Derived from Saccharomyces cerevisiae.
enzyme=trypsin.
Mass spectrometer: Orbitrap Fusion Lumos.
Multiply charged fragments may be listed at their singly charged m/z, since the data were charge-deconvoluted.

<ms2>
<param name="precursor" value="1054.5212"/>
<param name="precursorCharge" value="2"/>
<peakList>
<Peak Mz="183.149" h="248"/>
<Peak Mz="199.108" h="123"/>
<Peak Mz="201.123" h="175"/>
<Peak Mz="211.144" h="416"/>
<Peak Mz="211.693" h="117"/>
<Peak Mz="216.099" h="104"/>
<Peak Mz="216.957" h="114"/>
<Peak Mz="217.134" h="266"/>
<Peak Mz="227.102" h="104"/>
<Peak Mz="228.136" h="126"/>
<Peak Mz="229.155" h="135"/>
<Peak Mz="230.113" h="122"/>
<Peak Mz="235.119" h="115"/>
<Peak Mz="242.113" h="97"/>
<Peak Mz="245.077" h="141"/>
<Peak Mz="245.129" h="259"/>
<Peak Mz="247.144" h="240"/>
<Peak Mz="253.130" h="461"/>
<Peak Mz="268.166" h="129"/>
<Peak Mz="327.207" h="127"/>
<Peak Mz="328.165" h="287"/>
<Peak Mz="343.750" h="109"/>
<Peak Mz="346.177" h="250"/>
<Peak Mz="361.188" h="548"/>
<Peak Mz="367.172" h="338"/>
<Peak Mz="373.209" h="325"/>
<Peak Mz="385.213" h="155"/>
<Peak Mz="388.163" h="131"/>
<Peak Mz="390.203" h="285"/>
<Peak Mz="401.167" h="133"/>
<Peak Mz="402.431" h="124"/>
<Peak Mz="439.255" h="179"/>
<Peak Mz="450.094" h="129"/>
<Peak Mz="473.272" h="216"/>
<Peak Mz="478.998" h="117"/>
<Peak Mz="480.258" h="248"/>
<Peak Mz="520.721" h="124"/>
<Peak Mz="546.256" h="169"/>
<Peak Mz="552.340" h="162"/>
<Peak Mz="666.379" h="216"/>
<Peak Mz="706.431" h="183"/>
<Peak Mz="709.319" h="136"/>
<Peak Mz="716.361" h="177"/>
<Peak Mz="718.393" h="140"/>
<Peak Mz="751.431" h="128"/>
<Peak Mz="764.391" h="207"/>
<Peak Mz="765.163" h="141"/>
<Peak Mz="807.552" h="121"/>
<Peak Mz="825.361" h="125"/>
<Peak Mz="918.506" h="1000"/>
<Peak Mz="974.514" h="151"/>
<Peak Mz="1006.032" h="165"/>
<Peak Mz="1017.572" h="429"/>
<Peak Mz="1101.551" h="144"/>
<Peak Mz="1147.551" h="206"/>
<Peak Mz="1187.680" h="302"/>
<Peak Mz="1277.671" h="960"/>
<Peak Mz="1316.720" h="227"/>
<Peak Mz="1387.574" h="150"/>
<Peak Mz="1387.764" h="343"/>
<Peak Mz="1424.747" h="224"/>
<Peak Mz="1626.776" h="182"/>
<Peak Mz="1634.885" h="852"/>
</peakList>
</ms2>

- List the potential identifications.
  EDMPFTAEGIVPDLIINPH, probability 99%

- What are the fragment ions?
  235.12 (y2-H2O); 245.08 (b2); 253.13 (y2); 328.17 (internal PFT-H2O); 346.18 (internal PFT); 367.17 (y3); 439.26 (internal PDLI); 480.26 (y4); 546.26 (internal PFTAE); 552.34 (internal PDLII); 666.38 (internal PDLIIN); 706.43 (y6); 918.51 (y8); 1017.57 (y9); 1187.68 (y11); 1316.72 (y12); 1387.76 (y13)